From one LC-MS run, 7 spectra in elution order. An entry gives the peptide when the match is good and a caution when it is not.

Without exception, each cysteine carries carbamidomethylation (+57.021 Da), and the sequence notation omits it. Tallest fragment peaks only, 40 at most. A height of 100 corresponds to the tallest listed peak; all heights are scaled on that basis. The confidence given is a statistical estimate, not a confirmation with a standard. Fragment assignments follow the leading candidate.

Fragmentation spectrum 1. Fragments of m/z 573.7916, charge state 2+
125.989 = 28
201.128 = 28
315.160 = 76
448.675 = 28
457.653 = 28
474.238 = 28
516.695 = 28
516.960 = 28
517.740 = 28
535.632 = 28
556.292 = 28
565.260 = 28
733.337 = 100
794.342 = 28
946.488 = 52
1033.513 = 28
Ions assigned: 733.337: y6, 946.488: y8 +NV, 1033.513: y9 +S, 201.128: b2 +IS, 315.160: b3 +N, 565.260: precursor-NH3++
Top candidate: ISNVDEEGKR 75%; else another sequence or form 25%

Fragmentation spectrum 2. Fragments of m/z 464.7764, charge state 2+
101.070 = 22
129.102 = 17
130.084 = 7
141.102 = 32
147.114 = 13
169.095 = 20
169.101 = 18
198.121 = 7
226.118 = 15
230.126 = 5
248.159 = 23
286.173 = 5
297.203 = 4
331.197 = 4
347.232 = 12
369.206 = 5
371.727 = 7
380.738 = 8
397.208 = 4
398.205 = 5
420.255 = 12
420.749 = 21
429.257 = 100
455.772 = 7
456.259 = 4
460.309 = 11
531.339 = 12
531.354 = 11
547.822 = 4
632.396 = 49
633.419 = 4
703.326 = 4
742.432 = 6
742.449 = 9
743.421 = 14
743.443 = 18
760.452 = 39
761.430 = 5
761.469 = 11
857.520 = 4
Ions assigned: 147.114: y1 +K, 347.232: y3 +IS, 460.309: y4 +I, 531.354: y5 +A, 632.396: y6 +T, 226.118: b2 +QP, 398.205: b4 +AT, 129.102: y1-H2O, 130.084: y1-NH3, 101.070: a1, 198.121: a2, 455.772: precursor-H2O++, 456.259: precursor-NH3++, 286.173: TAI internal
Top candidate: QPATAIISK 95%
Modifications: none
Calculated mass: 927.5389 Da

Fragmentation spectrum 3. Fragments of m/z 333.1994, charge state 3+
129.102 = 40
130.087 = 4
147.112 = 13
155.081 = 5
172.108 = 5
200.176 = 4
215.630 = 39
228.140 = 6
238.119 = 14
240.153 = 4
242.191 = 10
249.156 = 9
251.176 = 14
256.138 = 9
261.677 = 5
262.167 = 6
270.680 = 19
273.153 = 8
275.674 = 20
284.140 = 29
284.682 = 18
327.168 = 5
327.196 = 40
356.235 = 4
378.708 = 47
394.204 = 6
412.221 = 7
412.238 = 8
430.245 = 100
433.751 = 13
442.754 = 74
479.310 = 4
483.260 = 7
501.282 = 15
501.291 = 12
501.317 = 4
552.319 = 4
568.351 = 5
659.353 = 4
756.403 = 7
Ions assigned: 147.112: y1 +K, 430.245: y3 +PW, 215.630: y3++, 501.282: y4 +A, 659.353: y6 +GT, 756.403: y7 +P, 378.708: y7++, 442.754: y8++ +K, 242.191: b2 +IK, 249.156: b5++ +PGT, 568.351: b6 +A, 284.682: b6++, 129.102: y1-H2O, 130.087: y1-NH3, 412.238: y3-H2O, 433.751: y8-H2O++, 479.310: b5-H2O, 240.153: b5-H2O++, 275.674: b6-H2O++, 327.196: precursor-H2O+++, 155.081: PG internal, 284.140: PW internal, 327.168: PGTA internal
Top candidate: IKPGTAPWK 85%; else another sequence or form 15%
Modifications: none
Calculated mass: 996.5757 Da

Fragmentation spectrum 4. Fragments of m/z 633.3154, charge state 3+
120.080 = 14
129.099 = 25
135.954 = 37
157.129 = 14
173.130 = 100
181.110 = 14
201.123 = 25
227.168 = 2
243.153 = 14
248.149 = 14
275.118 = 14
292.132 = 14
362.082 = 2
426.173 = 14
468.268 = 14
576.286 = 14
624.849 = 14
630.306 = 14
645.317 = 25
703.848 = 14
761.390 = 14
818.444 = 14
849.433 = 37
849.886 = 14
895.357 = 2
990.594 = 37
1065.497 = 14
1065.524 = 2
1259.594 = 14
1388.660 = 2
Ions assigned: 645.317: y5, 1065.524: y9, 1259.594: y11 +GH, 630.306: y11++, 703.848: y12++ +F, 849.433: y14++ +YQ, 201.123: b2 +SL, 129.099: y1-H2O, 1388.660: y12-H2O, 173.130: a2, 292.132: YQ internal, 120.080: immonium F
Top candidate: SLYQFGHGLSYSTFYK 80%; else another sequence or form 20%

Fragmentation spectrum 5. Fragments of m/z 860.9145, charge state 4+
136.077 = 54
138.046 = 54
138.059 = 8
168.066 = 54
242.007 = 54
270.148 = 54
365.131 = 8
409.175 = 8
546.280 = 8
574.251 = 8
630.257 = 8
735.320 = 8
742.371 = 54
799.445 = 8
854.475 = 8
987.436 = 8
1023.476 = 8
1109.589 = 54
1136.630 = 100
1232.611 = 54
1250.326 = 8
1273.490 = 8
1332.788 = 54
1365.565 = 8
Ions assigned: nothing assigned
Top candidate: no confident match

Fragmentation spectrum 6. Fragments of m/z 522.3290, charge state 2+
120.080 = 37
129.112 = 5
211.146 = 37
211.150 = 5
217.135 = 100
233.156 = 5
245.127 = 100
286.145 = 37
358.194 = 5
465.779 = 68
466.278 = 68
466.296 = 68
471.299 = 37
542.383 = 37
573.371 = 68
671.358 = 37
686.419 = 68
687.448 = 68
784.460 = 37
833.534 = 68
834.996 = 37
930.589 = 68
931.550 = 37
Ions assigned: 573.371: y5, 686.419: y6 +I, 833.534: y7 +F, 930.589: y8 +P, 465.779: y8++, 211.146: b2 +IP, 471.299: b4 +FI, 784.460: b7 +LAE, 217.135: PF-CO internal, 245.127: PF internal, 120.080: immonium F, 466.278: y8++ iso1
Top candidate: IPFILAEIK 85%; else another sequence or form 15%
Modifications: none
Calculated mass: 1042.6427 Da

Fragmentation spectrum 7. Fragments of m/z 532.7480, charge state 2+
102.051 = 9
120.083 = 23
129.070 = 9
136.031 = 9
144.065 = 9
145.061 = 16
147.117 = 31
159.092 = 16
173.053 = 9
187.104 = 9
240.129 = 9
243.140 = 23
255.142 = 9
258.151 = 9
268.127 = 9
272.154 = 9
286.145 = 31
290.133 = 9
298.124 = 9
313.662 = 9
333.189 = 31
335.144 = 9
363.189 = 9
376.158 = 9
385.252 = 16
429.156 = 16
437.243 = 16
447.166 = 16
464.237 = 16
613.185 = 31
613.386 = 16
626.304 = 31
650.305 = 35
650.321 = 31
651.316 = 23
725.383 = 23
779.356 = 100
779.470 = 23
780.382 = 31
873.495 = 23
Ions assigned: 147.117: y1 +K, 333.189: y2 +W, 464.237: y3 +M, 650.305: y4 +W, 779.356: y5 +E, 173.053: b2 +DG, 286.145: b3 +L, 268.127: b3-H2O, 145.061: a2, 258.151: a3, 429.156: EWM-H2O internal, 447.166: EWM internal, 159.092: immonium W, 651.316: y4 iso1
Top candidate: DGLEWMWK 95%
Modifications: none
Calculated mass: 1063.4797 Da

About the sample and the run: Origin (species): Vitis vinifera. The study optimises a vacuum-infiltration-centrifugation method to extract apoplastic fluid from grapevine leaves for simultaneous proteome and metabolome profiling. Two cultivars, Trincadeira and Regent, were sampled from clonal plants. Proteins were fractionated by 1D gel and digested in-gel. Experimental condition: material: leaf apoplastic fluid; extract: apoplastic proteins, methanol/ammonium acetate precipitated, in-gel trypsin digest. Digestion of the proteins employed trypsin. Source instrument: TripleTOF 6600.